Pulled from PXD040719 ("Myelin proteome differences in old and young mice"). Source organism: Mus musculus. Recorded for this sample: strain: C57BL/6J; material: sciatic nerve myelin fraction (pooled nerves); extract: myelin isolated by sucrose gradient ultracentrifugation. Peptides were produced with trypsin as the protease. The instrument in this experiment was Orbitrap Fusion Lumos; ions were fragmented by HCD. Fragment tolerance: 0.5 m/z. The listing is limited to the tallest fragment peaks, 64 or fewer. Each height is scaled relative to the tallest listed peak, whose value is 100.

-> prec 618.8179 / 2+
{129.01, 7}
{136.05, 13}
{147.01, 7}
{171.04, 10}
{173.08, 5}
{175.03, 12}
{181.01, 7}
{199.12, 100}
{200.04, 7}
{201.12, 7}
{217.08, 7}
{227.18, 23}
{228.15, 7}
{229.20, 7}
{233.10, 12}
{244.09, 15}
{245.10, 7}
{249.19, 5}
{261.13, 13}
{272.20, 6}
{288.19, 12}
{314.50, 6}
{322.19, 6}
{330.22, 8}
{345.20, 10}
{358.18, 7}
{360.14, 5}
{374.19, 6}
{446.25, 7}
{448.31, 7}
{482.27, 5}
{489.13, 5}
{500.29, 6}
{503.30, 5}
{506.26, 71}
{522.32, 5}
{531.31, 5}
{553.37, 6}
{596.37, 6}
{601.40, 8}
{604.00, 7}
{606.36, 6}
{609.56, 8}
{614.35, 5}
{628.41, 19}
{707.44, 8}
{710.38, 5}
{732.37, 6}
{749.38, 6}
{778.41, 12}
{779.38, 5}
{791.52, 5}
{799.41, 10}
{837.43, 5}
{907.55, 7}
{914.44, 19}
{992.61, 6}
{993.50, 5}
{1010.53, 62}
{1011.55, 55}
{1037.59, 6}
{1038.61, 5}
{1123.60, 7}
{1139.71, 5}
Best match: LICEATNFTPK
Probability correct: 99%
PTMs: none
Explained intensity: 37%
Measured neutral mass: 1235.621 Da
Order not shown by the fragments: N7-F8
What each peak is: y1 +K 147.01, y2 +P 244.09, y3 +T 345.20, y5 +NF 606.36, y6 +T 707.44, y7 +A 778.41, y8 +E 907.55, y9 +C 1010.53, y10 +I 1123.60, b2 +LI 227.18, b3 +C 330.22, y1-H2O 129.01, a2 199.12, y7 isotope 779.38